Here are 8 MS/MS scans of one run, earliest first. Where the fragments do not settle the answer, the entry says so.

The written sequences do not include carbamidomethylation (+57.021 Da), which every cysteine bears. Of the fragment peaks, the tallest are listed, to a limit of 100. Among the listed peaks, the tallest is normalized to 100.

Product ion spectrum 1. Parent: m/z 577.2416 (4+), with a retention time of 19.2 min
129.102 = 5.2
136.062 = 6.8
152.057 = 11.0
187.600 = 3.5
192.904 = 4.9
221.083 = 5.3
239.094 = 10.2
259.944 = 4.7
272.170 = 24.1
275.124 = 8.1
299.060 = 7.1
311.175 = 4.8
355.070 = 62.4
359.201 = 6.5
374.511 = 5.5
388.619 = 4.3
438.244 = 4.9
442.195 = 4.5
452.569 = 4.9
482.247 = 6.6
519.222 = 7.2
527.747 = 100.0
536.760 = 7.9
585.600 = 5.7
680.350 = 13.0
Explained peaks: y2 +PR (272.17), y10^3 (442.20), y13^3 +SGS (519.22), b2 +HH (275.12), y4-H3PO4 (438.24)
Call: HHSSSSQSGSSIQRHS[+79.9663]PS[+79.9663]PR
How sure: speculative, 20%
Alternatives: HHS[+79.9663]SSSQSGSSIQRHSPS[+79.9663]PR (speculative, 10%); HHSSSS[+79.9663]QSGSSIQRHSPS[+79.9663]PR (speculative, 5%); HHSSS[+79.9663]SQSGSSIQRHSPS[+79.9663]PR (speculative, 5%); none of these (tentative, 60%)

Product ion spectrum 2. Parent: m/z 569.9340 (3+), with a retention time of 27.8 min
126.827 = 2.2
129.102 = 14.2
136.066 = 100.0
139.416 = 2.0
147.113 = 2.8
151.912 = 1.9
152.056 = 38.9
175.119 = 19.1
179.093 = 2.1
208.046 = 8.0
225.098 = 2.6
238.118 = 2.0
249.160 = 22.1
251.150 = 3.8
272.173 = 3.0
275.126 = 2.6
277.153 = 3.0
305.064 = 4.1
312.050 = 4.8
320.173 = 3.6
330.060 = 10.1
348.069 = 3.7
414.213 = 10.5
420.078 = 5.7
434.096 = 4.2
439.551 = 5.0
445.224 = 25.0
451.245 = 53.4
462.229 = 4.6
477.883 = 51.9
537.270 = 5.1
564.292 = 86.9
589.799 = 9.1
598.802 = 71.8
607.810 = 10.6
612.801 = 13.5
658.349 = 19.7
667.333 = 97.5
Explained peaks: y1 +R (175.12), y4 +TGE (462.23), y6 +PV (658.35), y8^2 +SR (451.25), y10^2 +PE (564.29), y12^3 +HS[+79.9663] (477.88), b2 +YL (277.15), b3 +H (414.21), y11-H3PO4^2 (598.80), y12-H3PO4^2 (667.33), a2 (249.16), parent-H3PO4^3 (537.27), int. LH (251.15), int. HS[+79.9663] (305.06)
Call: YLHS[+79.9663]PESRPVTGER
How sure: firm, 99%
Alternatives: nothing close
Calculated monoisotopic mass: 1706.7777 Da | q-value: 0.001 | Protein match: Histone acetyltransferase KAT6B (KAT6B, Q8WYB5)

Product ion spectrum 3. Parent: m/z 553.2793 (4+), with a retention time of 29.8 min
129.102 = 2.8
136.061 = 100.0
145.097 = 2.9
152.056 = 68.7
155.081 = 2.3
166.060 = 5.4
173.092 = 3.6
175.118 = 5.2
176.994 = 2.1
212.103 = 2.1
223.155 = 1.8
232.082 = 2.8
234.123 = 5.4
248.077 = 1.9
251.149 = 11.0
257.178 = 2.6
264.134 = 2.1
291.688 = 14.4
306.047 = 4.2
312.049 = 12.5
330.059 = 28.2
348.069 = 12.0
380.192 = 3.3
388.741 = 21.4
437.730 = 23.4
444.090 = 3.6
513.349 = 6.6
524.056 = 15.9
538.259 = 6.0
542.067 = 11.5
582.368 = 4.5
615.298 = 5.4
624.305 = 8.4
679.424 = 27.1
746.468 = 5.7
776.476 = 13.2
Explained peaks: y1 +R (175.12), y4 +PLK (513.35), y4^2 (257.18), y7^2 +PPS[+79.9663] (437.73), b2 +IH (251.15), b3 +E (380.19), y5-H3PO4 (582.37), y5-H3PO4^2 (291.69), y6-H3PO4 (679.42), y7-H3PO4 (776.48), y7-H3PO4^2 (388.74), b10-H2O^2 (538.26), b12-H2O^2 (624.31), a2 (223.16)
Call: IHEKDPNSATATAPPS[+79.9663]PLKR
How sure: good, 90%
Alternatives: nothing close
Calculated monoisotopic mass: 2209.0892 Da | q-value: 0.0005 | Protein match: Ras-responsive element-binding protein 1 (RREB1, Q92766)

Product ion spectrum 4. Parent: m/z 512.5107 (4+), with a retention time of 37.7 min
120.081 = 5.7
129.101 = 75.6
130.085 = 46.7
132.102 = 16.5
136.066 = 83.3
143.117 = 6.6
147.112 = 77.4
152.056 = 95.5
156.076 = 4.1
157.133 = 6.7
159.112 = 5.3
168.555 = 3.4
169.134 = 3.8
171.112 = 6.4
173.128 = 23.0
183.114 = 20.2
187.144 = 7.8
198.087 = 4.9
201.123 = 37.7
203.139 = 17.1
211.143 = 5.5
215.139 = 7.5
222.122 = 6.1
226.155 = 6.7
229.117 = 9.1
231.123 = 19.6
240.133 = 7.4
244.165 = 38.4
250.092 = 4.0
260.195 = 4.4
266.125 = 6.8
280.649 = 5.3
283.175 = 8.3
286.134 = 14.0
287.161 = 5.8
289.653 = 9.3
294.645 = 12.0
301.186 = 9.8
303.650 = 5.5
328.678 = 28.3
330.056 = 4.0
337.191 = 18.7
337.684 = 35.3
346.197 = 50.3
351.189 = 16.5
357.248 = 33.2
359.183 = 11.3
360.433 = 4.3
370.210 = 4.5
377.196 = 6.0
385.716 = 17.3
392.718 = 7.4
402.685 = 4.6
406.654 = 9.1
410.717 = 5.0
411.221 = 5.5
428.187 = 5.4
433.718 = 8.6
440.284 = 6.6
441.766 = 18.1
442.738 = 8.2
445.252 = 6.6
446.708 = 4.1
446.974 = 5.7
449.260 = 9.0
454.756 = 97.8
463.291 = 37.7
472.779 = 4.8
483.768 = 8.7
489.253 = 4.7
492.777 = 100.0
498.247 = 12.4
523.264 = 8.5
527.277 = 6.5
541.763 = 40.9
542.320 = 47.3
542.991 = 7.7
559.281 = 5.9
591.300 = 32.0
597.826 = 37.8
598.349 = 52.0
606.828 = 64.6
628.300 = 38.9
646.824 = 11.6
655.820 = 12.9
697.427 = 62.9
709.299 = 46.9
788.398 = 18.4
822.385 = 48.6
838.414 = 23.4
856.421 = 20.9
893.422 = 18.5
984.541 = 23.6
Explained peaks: y1 +K (147.11), y2 +L (260.20), y3 +P (357.25), y8^2 (498.25), y9^2 +S (541.76), y10^2 +V (591.30), y11^2 +E (655.82), b4 (523.26), b7^2 +TLE (433.72), y1-H2O (129.10), y1-NH3 (130.09), y7-H3PO4^2 (392.72), y8-H3PO4^2 (449.26), y9-H3PO4 (984.54), y9-H3PO4^2 (492.78), y10-H3PO4^2 (542.32), y11-H3PO4^2 (606.83), y11-H2O^2 (646.82), b2-H2O (240.13), b3-H2O (377.20), b5-H2O^2 (303.65)
Call: EKHQTLEVSLSRDS[+79.9663]PLK
How sure: fair, 75%
Alternatives: EKHQTLEVSLS[+79.9663]RDSPLK (speculative, 20%)
Protein match: NFATC2-interacting protein (NFATC2IP, Q8NCF5)

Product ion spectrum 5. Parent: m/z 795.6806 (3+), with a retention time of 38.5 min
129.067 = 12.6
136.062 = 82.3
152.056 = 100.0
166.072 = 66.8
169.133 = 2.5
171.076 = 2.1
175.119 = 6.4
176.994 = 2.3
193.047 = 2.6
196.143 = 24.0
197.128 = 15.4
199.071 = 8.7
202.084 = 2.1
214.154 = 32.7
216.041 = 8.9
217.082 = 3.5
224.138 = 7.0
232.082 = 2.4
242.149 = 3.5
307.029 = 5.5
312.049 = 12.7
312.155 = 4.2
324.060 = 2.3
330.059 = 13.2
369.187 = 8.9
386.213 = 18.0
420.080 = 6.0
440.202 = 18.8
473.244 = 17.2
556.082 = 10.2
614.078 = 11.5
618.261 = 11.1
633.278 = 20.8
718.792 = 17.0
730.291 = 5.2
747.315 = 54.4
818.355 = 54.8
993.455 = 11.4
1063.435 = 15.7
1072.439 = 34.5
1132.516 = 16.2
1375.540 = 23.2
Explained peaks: y1 +R (175.12), y3 +PN (386.21), y4 +S (473.24), y5 +C (633.28), y6 +N (747.32), y7 +A (818.36), y10 +SNL (1132.52), y11 +Y[+79.9663] (1375.54), y18^2 (1072.44), b2 +QI (242.15), y3-NH3 (369.19), y6-NH3 (730.29), y18-H2O^2 (1063.44), b2-H2O (224.14), b3-NH3 (312.16), b8-H2O^2 (440.20), b9-NH3 (993.46), b10-H2O^2 (618.26), b12-H2O^2 (718.79), a2 (214.15), int. SE-H2O (199.07), int. SE (217.08), immonium Y(ph) (216.04)
Call: QISESTNHIY[+79.9663]SNLANCSPNR
How sure: fair, 65%
Alternatives: QISES[+79.9663]TNHIYSNLANCSPNR (speculative, 10%); QISEST[+79.9663]NHIYSNLANCSPNR (speculative, 5%); none of these (speculative, 20%)
Protein match: Mast/stem cell growth factor receptor Kit (KIT, P10721)

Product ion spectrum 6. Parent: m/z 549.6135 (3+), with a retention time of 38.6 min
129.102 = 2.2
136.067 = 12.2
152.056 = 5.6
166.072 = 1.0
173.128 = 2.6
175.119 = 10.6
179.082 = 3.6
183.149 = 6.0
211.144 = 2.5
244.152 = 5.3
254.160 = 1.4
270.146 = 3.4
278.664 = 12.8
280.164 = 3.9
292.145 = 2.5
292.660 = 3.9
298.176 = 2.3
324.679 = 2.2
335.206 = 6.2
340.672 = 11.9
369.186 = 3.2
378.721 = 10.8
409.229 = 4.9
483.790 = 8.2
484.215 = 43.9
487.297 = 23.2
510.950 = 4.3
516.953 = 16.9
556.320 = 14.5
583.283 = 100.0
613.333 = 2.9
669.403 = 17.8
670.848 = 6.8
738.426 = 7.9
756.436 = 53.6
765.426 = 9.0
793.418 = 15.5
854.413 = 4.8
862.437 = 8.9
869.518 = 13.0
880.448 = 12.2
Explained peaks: y1 +R (175.12), y4 +PSK (487.30), y4^2 (244.15), y7 +SLS[+79.9663] (854.41), b2 +RP (254.16), b3 +D (369.19), b4 +D (484.22), b5 +V (583.28), b5^2 (292.15), b6^2 +P (340.67), b7 +L (793.42), b8 +S (880.45), y5-H3PO4 (556.32), y5-H3PO4^2 (278.66), y6-H3PO4 (669.40), y6-H3PO4^2 (335.21), y7-H3PO4 (756.44), y7-H3PO4^2 (378.72), y8-H3PO4 (869.52), y9-H3PO4^2 (483.79), b8-H2O (862.44), a7 (765.43), parent-H3PO4^3 (516.95), int. PL-CO (183.15), int. PL (211.14), int. PLS-H2O (280.16), int. PLS (298.18)
Call: RPDDVPLSLS[+79.9663]PSKR
How sure: firm, 99%
Alternatives: nothing close
Calculated monoisotopic mass: 1645.8189 Da | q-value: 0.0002 | Protein match: Leucine-rich repeat and WD repeat-containing protein 1 (LRWD1, Q9UFC0)

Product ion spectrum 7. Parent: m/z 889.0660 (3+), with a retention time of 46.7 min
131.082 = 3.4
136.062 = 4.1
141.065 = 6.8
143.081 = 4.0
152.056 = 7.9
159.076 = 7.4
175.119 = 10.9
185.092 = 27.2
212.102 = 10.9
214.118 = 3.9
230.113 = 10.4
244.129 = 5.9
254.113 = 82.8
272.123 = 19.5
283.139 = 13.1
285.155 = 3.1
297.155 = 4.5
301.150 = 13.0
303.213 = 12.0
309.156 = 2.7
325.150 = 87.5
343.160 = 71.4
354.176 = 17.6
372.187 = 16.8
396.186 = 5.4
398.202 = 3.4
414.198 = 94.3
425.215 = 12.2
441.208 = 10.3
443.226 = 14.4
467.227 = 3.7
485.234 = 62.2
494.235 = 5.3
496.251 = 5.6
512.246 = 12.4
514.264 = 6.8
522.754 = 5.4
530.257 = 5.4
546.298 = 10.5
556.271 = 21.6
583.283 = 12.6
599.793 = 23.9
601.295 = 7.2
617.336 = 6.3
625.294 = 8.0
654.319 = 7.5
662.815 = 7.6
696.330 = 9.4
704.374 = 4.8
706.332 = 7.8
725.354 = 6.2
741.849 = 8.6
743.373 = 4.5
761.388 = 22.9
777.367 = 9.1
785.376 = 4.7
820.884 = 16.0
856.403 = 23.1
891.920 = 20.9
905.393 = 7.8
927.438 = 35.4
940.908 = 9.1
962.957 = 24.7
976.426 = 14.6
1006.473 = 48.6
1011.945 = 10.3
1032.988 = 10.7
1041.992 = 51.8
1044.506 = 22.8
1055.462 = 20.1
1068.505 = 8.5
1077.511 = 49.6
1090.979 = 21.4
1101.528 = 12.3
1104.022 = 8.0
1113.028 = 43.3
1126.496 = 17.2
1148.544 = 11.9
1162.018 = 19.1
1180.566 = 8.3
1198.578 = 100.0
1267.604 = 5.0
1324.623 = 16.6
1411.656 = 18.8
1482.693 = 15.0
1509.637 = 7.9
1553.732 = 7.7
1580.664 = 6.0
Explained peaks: y1 +R (175.12), y2 +K (303.21), y5 +GGE (546.30), y6 +A (617.34), y7 +S (704.37), y8 +G (761.39), y11 +PGE (1044.51), y11^2 (522.75), y12 +G (1101.53), y13 +P (1198.58), y13^2 (599.79), y16 +SGS[+79.9663] (1509.64), y17 +A (1580.66), y20^2 +ASA (905.39), y21^2 +A (940.91), y22^2 +A (976.43), y23^2 +A (1011.95), y24^2 +S (1055.46), y25^2 +A (1090.98), y26^2 +A (1126.50), y27^2 +A (1162.02), b2 +[+42.0106]-AA (185.09), b3 +S (272.12), b4 +A (343.16), b5 +A (414.20), b6 +A (485.23), b7 +A (556.27), b10 +SAA (785.38), y8-H2O (743.37), y13-H2O (1180.57), y14-H3PO4 (1267.60), y15-H3PO4 (1324.62), y15-H3PO4^2 (662.82), y16-H3PO4 (1411.66), y16-H3PO4^2 (706.33), y17-H3PO4 (1482.69), y17-H3PO4^2 (741.85), y18-H3PO4 (1553.73), y18-H3PO4^2 (777.37), y19-H3PO4^2 (820.88), y21-H3PO4^2 (891.92), y23-H3PO4^2 (962.96), y24-H3PO4^2 (1006.47), y25-H3PO4^2 (1041.99), y26-H3PO4^2 (1077.51), y27-H3PO4^2 (1113.03), y28-H3PO4^2 (1148.54), b3-H2O (254.11), b4-H2O (325.15), b5-H2O (396.19), b6-H2O (467.23), b8-H2O (625.29), b9-H2O (696.33), a3 (244.13), int. AS-CO (131.08), int. AS-H2O (141.07), int. AA (143.08), int. AS (159.08), int. GPG (212.10), int. AAA (214.12), int. ASA (230.11), int. AAAA (285.16), int. ASAA (301.15), int. PGPG (309.16), int. GGEK (372.19)
Call: [+42.0106]-AASAAAASAAAASAASGS[+79.9663]PGPGEGSAGGEKR
How sure: firm, 99%
Alternatives: nothing close
Calculated monoisotopic mass: 2664.1777 Da | Protein match: Transcription intermediary factor 1-beta (TRIM28, Q13263)

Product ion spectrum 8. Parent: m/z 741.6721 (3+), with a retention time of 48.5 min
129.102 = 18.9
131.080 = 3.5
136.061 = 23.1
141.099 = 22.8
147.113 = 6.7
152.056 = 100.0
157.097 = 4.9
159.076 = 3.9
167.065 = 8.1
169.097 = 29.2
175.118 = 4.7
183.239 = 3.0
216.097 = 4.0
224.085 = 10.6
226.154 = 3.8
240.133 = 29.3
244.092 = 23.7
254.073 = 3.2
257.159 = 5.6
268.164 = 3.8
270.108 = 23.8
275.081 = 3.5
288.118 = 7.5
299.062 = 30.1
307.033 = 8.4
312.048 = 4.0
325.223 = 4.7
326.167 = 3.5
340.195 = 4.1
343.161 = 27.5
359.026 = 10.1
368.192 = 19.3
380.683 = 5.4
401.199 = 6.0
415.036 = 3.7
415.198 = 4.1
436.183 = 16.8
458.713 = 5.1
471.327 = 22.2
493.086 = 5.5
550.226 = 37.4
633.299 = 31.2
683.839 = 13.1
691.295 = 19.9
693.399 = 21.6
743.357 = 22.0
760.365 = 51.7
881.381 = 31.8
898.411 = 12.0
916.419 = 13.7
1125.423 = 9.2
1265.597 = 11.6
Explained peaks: y1 +K (147.11), y3 +CE (436.18), y4 +N (550.23), y6 +PI (760.37), y6^2 (380.68), y12^2 (691.30), b2 +AS (159.08), b3 +E (288.12), b4 +I (401.20), b7 +DQV (743.36), y1-H2O (129.10), y7-H3PO4^2 (415.20), y8-H3PO4 (916.42), y8-H3PO4^2 (458.71), y9-NH3 (1125.42), b3-H2O (270.11), a2 (131.08), int. PAA (240.13), int. VPA (268.16), int. DQV (343.16), int. PAAQ (368.19)
Call: ASEIDQVVPAAQSS[+79.9663]PINCEK
How sure: good, 95%
Alternatives: nothing close
Calculated monoisotopic mass: 2221.9926 Da | Protein match: Ubiquitin carboxyl-terminal hydrolase 1 (USP1, O94782)

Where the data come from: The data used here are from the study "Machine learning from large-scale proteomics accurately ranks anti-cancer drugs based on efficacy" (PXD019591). The material is from Homo sapiens. Urea lysis, trypsin digestion, Oasis HLB desalting, TiO2 phosphopeptide enrichment; LC-MS/MS on Dionex UltiMate 3000 with Q Exactive Plus, 60 min gradient, data-dependent HCD acquisition. Sample conditions: material: cancer cell line. The protease here was trypsin. Data were collected on Q Exactive Plus.